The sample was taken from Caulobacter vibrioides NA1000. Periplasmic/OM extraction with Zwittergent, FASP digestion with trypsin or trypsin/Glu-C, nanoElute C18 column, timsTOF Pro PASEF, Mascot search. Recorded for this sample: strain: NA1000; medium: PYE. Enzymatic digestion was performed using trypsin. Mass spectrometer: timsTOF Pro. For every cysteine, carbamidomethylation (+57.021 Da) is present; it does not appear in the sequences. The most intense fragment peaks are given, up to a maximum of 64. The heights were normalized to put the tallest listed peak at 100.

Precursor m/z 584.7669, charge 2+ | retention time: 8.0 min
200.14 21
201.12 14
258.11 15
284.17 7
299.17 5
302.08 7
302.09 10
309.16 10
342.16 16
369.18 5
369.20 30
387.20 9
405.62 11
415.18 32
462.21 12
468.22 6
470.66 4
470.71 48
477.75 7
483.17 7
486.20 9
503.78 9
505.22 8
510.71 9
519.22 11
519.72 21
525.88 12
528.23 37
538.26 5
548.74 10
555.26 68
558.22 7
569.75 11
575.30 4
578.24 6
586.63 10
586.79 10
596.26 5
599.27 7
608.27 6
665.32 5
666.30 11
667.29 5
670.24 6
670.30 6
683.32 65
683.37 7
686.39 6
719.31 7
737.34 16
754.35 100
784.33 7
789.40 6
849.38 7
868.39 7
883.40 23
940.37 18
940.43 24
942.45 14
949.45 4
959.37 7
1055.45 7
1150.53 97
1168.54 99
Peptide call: LDGEAQGEGHR - confident
Modifications: none
Calculated mass: 1167.5269 Da
Precursor mass error: -6.5 ppm
Intensity explained: 60%
Protein match: Sphingosine kinase/diacylglycerol kinase-related protein (CCNA_01218, A0A0H3C600)
Position in protein: 221-231
Observed mass: 1167.519 Da
Interpreted peaks:
200.14 21 none
201.12 14 a2
258.11 15 internal GEA
284.17 7 none
299.17 5 none
302.08 7 none
302.09 10 none
309.16 10 none
342.16 16 y6^2
369.18 5 y7-17^2
369.20 30 y3
387.20 9 none
405.62 11 none
415.18 32 b4
462.21 12 none
468.22 6 b5-18
470.66 4 none
470.71 48 y9^2
477.75 7 none
483.17 7 none
486.20 9 none
503.78 9 none
505.22 8 none
510.71 9 none
519.22 11 y10-18^2
519.72 21 y10-17^2
525.88 12 none
528.23 37 y10^2
538.26 5 none
548.74 10 none
555.26 68 y5
558.22 7 none
569.75 11 none
575.30 4 none
578.24 6 none
586.63 10 none
586.79 10 none
596.26 5 b6-18
599.27 7 none
608.27 6 none
665.32 5 y6-18
666.30 11 y6-17
667.29 5 none
670.24 6 none
670.30 6 none
683.32 65 y6
683.37 7 none
686.39 6 none
719.31 7 none
737.34 16 y7-17
754.35 100 y7
784.33 7 none
789.40 6 none
849.38 7 none
868.39 7 none
883.40 23 y8
940.37 18 none
940.43 24 y9
942.45 14 none
949.45 4 none
959.37 7 none
1055.45 7 y10
1150.53 97 none
1168.54 99 prec